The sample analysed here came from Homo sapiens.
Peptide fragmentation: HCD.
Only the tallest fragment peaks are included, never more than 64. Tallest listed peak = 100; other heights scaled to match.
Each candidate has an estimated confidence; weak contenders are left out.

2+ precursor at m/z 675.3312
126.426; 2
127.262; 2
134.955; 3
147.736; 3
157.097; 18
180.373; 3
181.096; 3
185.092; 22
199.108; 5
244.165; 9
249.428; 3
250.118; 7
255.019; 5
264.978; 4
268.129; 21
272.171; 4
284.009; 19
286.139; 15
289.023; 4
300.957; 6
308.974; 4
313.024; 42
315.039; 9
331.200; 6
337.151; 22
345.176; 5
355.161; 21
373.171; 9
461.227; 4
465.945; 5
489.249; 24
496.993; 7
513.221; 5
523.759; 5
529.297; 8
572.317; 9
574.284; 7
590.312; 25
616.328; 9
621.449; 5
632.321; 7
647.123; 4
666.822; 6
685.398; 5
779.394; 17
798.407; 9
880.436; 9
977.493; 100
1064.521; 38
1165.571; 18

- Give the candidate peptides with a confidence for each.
  1. SPTSPTYSPTSPK | very high, 99%

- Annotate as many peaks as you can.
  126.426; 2 ?
127.262; 2 ?
134.955; 3 ?
147.736; 3 ?
157.097; 18 a2
180.373; 3 ?
181.096; 3 internal-PT-H2O
185.092; 22 b2
199.108; 5 internal-PT
244.165; 9 y2
249.428; 3 ?
250.118; 7 ?
255.019; 5 ?
264.978; 4 ?
268.129; 21 b3-H2O
272.171; 4 ?
284.009; 19 ?
286.139; 15 b3
289.023; 4 ?
300.957; 6 ?
308.974; 4 ?
313.024; 42 ?
315.039; 9 ?
331.200; 6 y3
337.151; 22 ?
345.176; 5 a4
355.161; 21 b4-H2O
373.171; 9 b4
461.227; 4 ?
465.945; 5 ?
489.249; 24 y9 2+
496.993; 7 ?
513.221; 5 ?
523.759; 5 y10-H2O 2+
529.297; 8 y5
572.317; 9 ?
574.284; 7 y11-H2O 2+
590.312; 25 ?
616.328; 9 y6
621.449; 5 ?
632.321; 7 ?
647.123; 4 ?
666.822; 6 precursor-NH3 2+
685.398; 5 ?
779.394; 17 y7
798.407; 9 ?
880.436; 9 y8
977.493; 100 y9
1064.521; 38 y10
1165.571; 18 y11

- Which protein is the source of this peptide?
  DNA-directed RNA polymerase II subunit RPB1 (POLR2A, P24928), residues 1910 to 1922.

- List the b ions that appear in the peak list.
  b2, b3 and b4.

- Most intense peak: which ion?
  The peak at m/z 977.493 comes from y9, that is, the last 9 residues (PTYSPTSPK), charge 1+.

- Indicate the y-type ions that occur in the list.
  y2, y3, y5, y6, y7, y8, y9, y10 and y11.